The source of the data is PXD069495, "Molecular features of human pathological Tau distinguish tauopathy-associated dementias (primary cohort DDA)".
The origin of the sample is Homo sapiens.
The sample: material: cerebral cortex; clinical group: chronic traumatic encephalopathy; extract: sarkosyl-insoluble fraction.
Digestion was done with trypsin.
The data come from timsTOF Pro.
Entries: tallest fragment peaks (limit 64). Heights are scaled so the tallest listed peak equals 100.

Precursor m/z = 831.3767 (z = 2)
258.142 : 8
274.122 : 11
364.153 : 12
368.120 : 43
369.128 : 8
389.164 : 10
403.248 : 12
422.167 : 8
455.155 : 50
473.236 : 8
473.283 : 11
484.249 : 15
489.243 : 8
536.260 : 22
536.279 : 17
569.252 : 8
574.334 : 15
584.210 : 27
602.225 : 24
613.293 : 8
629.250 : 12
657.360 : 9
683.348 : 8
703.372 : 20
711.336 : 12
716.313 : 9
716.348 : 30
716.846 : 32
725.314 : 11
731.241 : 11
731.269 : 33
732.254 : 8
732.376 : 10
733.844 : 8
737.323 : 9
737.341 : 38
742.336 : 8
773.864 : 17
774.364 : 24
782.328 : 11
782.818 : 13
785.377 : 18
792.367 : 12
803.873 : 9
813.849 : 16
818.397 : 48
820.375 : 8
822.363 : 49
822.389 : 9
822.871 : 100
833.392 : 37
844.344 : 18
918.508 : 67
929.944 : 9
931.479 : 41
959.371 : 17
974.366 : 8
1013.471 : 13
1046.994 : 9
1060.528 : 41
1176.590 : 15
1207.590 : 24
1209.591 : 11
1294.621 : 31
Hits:
  DDHSFELDETALNR, near certain, 99%
Molecular formula: C69H104N20O28 | Theoretical neutral mass: 1660.7329 Da | Share of listed intensity explained: 56% | Backbone bonds with an ion: 10 of 13 | Protein: Atlastin-1 (ATL1, Q8WXF7) | Protein positions: 42-55 | Species: Homo sapiens | Order not fixed by the main ion series: A11-R14
Annotation:
258.142 : 8 (n/a)
274.122 : 11 (n/a)
364.153 : 12 (int(SFE))
368.120 : 43 (b3)
369.128 : 8 (n/a)
389.164 : 10 (n/a)
403.248 : 12 (n/a)
422.167 : 8 (n/a)
455.155 : 50 (b4)
473.236 : 8 (n/a)
473.283 : 11 (y4)
484.249 : 15 (n/a)
489.243 : 8 (n/a)
536.260 : 22 (n/a)
536.279 : 17 (n/a)
569.252 : 8 (n/a)
574.334 : 15 (y5)
584.210 : 27 (b5-H2O)
602.225 : 24 (b5)
613.293 : 8 (n/a)
629.250 : 12 (n/a)
657.360 : 9 (n/a)
683.348 : 8 (n/a)
703.372 : 20 (y6)
711.336 : 12 (n/a)
716.313 : 9 (n/a)
716.348 : 30 (y12²⁺)
716.846 : 32 (y12²⁺+i)
725.314 : 11 (n/a)
731.241 : 11 (n/a)
731.269 : 33 (b6)
732.254 : 8 (n/a)
732.376 : 10 (n/a)
733.844 : 8 (n/a)
737.323 : 9 (n/a)
737.341 : 38 (n/a)
742.336 : 8 (n/a)
773.864 : 17 (y13²⁺)
774.364 : 24 (y13²⁺+i)
782.328 : 11 (n/a)
782.818 : 13 (n/a)
785.377 : 18 (n/a)
792.367 : 12 (n/a)
803.873 : 9 (n/a)
813.849 : 16 (n/a)
818.397 : 48 (y7)
820.375 : 8 (n/a)
822.363 : 49 (precursor-H2O²⁺)
822.389 : 9 (n/a)
822.871 : 100 (precursor-NH3²⁺)
833.392 : 37 (n/a)
844.344 : 18 (b7)
918.508 : 67 (n/a)
929.944 : 9 (n/a)
931.479 : 41 (y8)
959.371 : 17 (b8)
974.366 : 8 (n/a)
1013.471 : 13 (n/a)
1046.994 : 9 (n/a)
1060.528 : 41 (y9)
1176.590 : 15 (n/a)
1207.590 : 24 (y10)
1209.591 : 11 (n/a)
1294.621 : 31 (y11)
Probable second peptide in the scan: INQQEEPGFEVITR (2+, m/z 830.42): b4 484.249, b5 613.293, b6 742.336, y8 918.508, y10 1176.590